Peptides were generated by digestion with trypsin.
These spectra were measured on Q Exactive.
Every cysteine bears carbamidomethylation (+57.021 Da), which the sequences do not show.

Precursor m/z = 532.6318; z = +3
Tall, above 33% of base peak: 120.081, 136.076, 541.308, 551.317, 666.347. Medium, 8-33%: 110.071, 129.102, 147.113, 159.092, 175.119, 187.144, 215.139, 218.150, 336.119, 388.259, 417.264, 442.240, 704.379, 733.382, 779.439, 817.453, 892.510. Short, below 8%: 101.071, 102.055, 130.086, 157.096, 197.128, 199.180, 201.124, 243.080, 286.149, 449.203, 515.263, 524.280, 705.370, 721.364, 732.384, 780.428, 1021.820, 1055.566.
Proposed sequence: KANQVYIIDYGLAK
Conf.: high
Calculated mass: 1594.8719 Da | Intensity explained: 63% | Backbone bonds with an ion: 9 of 13 | Neutral mass: 1594.874 Da | Residues whose order the peaks leave open: K1-Q4, G11-L12
Peak identities: {"147.113": "y1", "218.150": "y2", "388.259": "y4", "551.317": "y5", "666.347": "y6", "779.439": "y7", "892.510": "y8", "1055.566": "y9", "442.240": "b4", "541.308": "b5", "704.379": "b6", "817.453": "b7", "129.102": "y1-H2O", "130.086": "y1-NH3", "201.124": "y2-NH3", "524.280": "b5-NH3", "336.119": "internal DYG", "449.203": "internal IDYG", "101.071": "Q immonium", "136.076": "Y immonium"}